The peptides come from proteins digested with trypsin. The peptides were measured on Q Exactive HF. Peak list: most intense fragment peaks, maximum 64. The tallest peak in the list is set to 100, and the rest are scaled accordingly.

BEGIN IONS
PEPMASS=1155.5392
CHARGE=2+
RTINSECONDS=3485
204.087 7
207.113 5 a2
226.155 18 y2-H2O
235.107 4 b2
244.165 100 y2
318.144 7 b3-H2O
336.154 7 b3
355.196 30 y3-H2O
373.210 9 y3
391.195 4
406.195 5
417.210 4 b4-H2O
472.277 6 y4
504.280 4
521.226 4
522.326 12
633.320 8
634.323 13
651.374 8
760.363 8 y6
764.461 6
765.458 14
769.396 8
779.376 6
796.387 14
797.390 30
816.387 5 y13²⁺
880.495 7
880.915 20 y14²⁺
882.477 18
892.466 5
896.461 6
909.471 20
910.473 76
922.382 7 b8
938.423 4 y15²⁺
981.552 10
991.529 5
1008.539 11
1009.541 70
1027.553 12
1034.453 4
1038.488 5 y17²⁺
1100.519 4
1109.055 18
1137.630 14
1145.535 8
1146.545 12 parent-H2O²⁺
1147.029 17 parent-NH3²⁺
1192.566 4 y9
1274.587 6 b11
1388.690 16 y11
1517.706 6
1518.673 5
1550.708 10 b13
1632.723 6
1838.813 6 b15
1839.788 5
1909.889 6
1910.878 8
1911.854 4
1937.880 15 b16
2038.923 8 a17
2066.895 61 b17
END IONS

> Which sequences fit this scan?
SFTVDENEPVRFEC(cam)QVEPK
Probability correct: 0.99

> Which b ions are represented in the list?
b2, b3, b8, b11, b13, b15, b16 and b17.

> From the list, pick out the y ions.
y2, y3, y4, y6, y9, y11, y13, y14, y15 and y17.